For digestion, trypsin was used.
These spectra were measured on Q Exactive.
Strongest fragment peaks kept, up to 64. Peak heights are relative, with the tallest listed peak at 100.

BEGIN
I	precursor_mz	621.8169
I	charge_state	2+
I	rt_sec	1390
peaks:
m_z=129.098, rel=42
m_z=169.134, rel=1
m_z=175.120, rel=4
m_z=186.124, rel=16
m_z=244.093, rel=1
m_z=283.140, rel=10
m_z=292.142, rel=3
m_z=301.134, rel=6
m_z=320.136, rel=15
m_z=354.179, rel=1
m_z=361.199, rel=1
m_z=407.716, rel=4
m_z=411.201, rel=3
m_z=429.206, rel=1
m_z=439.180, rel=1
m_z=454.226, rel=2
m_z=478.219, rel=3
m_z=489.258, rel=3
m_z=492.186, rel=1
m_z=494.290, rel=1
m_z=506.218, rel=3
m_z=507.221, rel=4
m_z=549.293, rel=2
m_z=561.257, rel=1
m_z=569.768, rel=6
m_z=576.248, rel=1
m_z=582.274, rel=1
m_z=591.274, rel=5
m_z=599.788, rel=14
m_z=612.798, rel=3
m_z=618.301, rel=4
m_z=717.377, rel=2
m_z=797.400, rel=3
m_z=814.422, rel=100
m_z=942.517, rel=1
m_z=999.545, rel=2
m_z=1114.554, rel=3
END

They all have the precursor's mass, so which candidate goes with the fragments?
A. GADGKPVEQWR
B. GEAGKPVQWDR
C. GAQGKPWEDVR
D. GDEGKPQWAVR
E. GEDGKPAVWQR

The answer is A. Tally of matched b and y ions: 12 for A, 1 for B, 2 for C, 1 for D and 2 for E.

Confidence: near certain
Annotation: 814.422: y_6, 186.124: int. GK, 175.120: y_1, 407.716: y_6++, 618.301: y_4, 411.201: b_5-H2O, 797.400: y_6-NH3, 489.258: y_3, 1114.554: y_9, 999.545: y_8, 717.377: y_5, 244.093: b_3, 942.517: y_7, 429.206: b_5, 361.199: y_2